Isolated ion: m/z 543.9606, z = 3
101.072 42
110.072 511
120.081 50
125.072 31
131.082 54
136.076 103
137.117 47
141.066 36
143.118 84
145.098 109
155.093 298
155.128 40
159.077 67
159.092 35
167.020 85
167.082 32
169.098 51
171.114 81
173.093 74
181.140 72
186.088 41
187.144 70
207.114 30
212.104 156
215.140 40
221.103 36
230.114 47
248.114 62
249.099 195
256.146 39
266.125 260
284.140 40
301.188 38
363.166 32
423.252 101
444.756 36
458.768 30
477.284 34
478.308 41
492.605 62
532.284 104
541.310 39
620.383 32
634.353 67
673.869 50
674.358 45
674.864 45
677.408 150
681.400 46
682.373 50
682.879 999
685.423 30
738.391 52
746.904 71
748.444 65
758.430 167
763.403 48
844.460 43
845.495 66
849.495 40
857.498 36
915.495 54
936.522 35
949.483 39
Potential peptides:
* HQPWQSPER[Label:13C(6)]PLSR[Label:13C(6)] (confident)
Mods: a heavy SILAC label on R9 and a heavy SILAC label on R13
Monoisotopic mass: 1628.8574 Da
Precursor mass error: +1.6 ppm
Intensity explained: 47%
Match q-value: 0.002
From protein: Zinc phosphodiesterase ELAC protein 2 (ELAC2, Q9BQ52)
Residues: 194-206
Protein's organism: Homo sapiens
Observed mass: 1628.860 Da
Order not shown by the fragments: S6-R9, P10-S12
Interpreted peaks: {"imm Q": 101.072, "imm H": 110.072, "imm W": 159.092, "y(1)": 181.140, "b(2)-H2O": 248.114, "b(2)-NH3": 249.099, "internal PW-CO": 256.146, "b(2)": 266.125, "internal PW": 284.140, "y(8)²⁺": 477.284, "y(4)": 478.308, "y(9)²⁺": 541.310, "y(10)²⁺": 634.353, "y(11)-H2O²⁺": 673.869, "y(11)²⁺": 682.879, "y(12)-NH3²⁺": 738.391, "y(12)²⁺": 746.904, "y(7)-NH3": 849.495}

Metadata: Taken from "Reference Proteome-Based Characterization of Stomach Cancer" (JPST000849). The sample under study is from Homo sapiens. Sample conditions: strain: SNU-16; material: cells; health: stomach cancer; fraction: fraction 6. Protein digestion was performed with trypsin. Acquisition: HCD on Q Exactive.